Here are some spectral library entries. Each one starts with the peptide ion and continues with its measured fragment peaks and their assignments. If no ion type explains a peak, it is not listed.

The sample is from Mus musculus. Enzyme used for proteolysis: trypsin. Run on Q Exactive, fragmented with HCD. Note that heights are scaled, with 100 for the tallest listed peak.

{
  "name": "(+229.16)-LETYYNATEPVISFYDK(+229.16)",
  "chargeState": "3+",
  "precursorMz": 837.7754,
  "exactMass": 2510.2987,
  "mz": [102.056, 120.081, 136.076, 158.093, 169.134, 186.088, 197.129, 201.124, 213.087, 230.171, 231.098, 278.114, 310.213, 315.260, 343.255, 376.276, 397.245, 444.303, 472.297, 491.303, 545.352, 555.335, 573.345, 654.367, 708.413, 718.398, 736.409, 801.435, 871.476, 888.467, 899.472, 1001.553, 1013.516, 1084.553, 1197.676, 1314.642],
  "abundance": [6, 15, 100, 4, 87, 6, 79, 6, 6, 47, 5, 19, 8, 8, 14, 81, 4, 3, 18, 39, 3, 10, 32, 45, 10, 12, 69, 16, 5, 29, 32, 9, 16, 6, 4, 4],
  "ion": ["immonium E", "immonium F", "immonium Y", "int. NA-28", "int. PV-28", "int. NA", "int. PV", "int. IS", "int. ET-18", "whole tag", "int. ET", "int. YN", "int. PVI", "a1", "b1", "y1", "int. PVIS", "a2", "b2", "y2", "a3", "b3-18", "b3", "y3", "a4", "b4-18", "b4", "y4", "a5", "y5", "b5", "y6", "b6", "b7", "y8", "b9"]
}
Reliability: confident, 99%

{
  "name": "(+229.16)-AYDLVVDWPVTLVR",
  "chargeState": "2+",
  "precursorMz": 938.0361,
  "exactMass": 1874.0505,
  "mz": [136.076, 158.093, 159.092, 169.134, 175.119, 187.145, 197.129, 201.124, 215.139, 229.119, 230.171, 257.161, 273.213, 274.188, 280.166, 298.176, 301.208, 383.209, 387.272, 411.261, 436.277, 464.271, 488.321, 579.298, 684.441, 692.383, 763.455, 791.451, 852.507, 870.521, 890.521, 1005.547, 1084.615, 1183.683, 1296.768, 1297.775],
  "abundance": [5, 3, 19, 9, 27, 5, 9, 3, 7, 3, 71, 5, 23, 3, 12, 8, 40, 3, 4, 5, 9, 15, 3, 100, 9, 36, 4, 21, 5, 74, 9, 31, 5, 3, 6, 8],
  "ion": ["immonium Y", "y1-17", "immonium W", "int. PV-28", "y1", "int. TL-28", "int. PV", "int. VT", "int. TL", "int. DL", "whole tag", "y2-17", "a1", "y2", "int. PVT-18", "int. PVT", "b1", "int. WPV", "y3", "int. PVTL", "a2", "b2", "y4", "b3", "y6", "b4", "a5", "b5", "y7-18", "y7", "b6", "b7", "y9", "y10", "y11", "y11 M+1"]
}
Reliability: confident, 99%

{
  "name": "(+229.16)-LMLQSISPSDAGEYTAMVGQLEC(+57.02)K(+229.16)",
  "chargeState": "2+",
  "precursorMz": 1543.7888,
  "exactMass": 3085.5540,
  "mz": [136.076, 186.087, 230.171, 282.108, 300.119, 315.260, 343.254, 376.276, 446.300, 474.296, 536.308, 559.384, 587.381, 665.348, 687.444, 715.438, 778.433, 784.459, 802.471, 887.558, 897.542, 915.549, 963.512, 1002.587],
  "abundance": [3, 2, 100, 3, 4, 24, 55, 16, 11, 55, 17, 5, 20, 5, 5, 22, 8, 12, 27, 4, 5, 4, 13, 4],
  "ion": ["immonium Y", "int. GQ", "whole tag", "int. PSD-18", "int. PSD", "a1", "b1", "y1", "a2", "b2", "y2", "a3", "b3", "y3", "a4", "b4", "y4", "b5-18", "b5", "a6", "b6-18", "b6", "y6", "b7"]
}
Reliability: confident, 99%

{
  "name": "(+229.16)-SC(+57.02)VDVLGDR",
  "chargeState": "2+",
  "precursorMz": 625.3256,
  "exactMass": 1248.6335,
  "mz": [112.087, 157.109, 158.093, 175.119, 185.165, 213.160, 215.103, 230.171, 260.107, 273.120, 286.140, 289.208, 290.146, 317.202, 330.141, 347.168, 375.134, 443.225, 449.239, 460.252, 477.234, 542.293, 548.307, 559.321, 576.303, 616.319, 673.322, 674.347, 691.329, 762.400, 790.397, 903.480, 933.446, 960.503, 1075.521],
  "abundance": [11, 4, 19, 100, 3, 3, 2, 49, 2, 4, 3, 6, 4, 14, 11, 5, 4, 5, 6, 5, 17, 3, 7, 51, 7, 3, 1, 4, 81, 3, 20, 6, 3, 1, 9],
  "ion": ["immonium R-17", "y1-18", "y1-17", "y1", "int. VL-28", "int. VL", "int. VD", "whole tag", "int. C(+57.02)V", "y2-17", "int. LGD", "a1", "y2", "b1", "y3-17", "y3", "int. C(+57.02)VD", "y4-17", "a2", "y4", "b2", "y5-17", "a3", "y5", "b3", "precursor-18(2+)", "b4-18", "y6", "b4", "a5", "b5", "b6", "y8", "b7", "b8"]
}
Reliability: confident, 99%